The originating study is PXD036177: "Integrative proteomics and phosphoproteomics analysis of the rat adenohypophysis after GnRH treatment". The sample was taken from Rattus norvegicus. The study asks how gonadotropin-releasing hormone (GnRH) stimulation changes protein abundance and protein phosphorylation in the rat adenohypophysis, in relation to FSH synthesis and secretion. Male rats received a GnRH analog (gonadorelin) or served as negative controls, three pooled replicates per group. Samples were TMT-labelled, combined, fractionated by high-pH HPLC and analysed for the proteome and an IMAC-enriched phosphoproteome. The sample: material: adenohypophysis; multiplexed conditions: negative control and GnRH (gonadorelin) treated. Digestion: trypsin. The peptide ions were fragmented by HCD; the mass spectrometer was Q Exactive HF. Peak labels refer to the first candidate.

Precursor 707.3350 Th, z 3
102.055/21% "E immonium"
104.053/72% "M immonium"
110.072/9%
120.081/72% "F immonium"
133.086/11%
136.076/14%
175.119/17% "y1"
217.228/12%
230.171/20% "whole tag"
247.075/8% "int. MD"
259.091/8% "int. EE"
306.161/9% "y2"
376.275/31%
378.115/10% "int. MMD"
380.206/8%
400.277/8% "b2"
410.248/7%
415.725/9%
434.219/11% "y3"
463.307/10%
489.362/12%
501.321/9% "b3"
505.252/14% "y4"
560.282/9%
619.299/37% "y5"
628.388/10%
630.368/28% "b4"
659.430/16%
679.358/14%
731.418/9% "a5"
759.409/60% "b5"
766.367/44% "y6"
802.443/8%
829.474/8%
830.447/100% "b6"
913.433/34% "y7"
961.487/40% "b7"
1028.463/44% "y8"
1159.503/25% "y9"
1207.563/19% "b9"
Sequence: [+229.1629]-GITEEAMMDFFNAQMR, 0.99
Mods: a TMT 6/10/11-plex tag on the N-terminus | Calculated mass: 2118.9740 Da | Matched intensity: 79% | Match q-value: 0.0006 | Protein: Splicing factor U2AF subunit (U2af2, F2Z3T9) | Termini: one end was not made by the enzyme